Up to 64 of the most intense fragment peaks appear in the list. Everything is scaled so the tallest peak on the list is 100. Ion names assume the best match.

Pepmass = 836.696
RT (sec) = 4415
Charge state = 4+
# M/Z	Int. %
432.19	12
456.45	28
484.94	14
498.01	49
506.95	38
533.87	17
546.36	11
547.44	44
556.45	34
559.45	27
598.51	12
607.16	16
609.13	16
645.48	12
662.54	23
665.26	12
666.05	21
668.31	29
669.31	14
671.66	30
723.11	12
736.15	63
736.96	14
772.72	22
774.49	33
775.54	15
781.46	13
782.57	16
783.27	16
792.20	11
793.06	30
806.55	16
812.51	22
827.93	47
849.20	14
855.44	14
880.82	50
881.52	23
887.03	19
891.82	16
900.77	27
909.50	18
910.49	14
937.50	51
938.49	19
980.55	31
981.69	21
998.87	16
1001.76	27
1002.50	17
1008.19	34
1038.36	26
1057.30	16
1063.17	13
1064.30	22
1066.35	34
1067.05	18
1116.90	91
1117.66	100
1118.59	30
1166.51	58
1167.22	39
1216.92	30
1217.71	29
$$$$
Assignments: {"1117.66": "y10", "1116.90": "y20 2+", "736.15": "b10 2+", "1166.51": "y21 2+", "880.82": "y16 2+", "506.95": "b6 2+", "556.45": "b7 2+", "1066.35": "y19 2+", "774.49": "b4", "980.55": "y9", "1216.92": "y22 2+ or y11", "1118.59": "y10 iso1", "671.66": "b9 2+", "668.31": "y6", "456.45": "b5 2+", "559.45": "y10 2+", "1001.76": "y18 2+", "900.77": "b13 2+", "1064.30": "b16 2+", "772.72": "y14 2+", "981.69": "y9 iso1", "909.50": "y8", "607.16": "b8 2+", "775.54": "b4 iso1", "669.31": "y6 iso1", "781.46": "y7", "645.48": "b3", "723.11": "y13 2+", "432.19": "y4", "546.36": "b2"}
Putative IDs:
#1 (+304.21)-LQVEHTVTEEITDVDLVHAQIHVAEGR isolated at M+1 (0.85)
Calculated mass: 3341.7540 Da | Intensity explained: 56% | Precursor neutral mass: 3342.755 Da (M+1 peak)

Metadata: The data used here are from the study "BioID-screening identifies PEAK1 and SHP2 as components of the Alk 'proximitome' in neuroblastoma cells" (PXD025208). Sample origin: Homo sapiens. Sample details: strain: neuroblastoma cell line expressing inducible ALK-BirA*; material: cells; extract: streptavidin pull-down of biotinylated proteins. The enzyme used for digestion was trypsin. Measured on Orbitrap Fusion Lumos (CID). Fragment masses are of low resolution, good to about 0.5 m/z.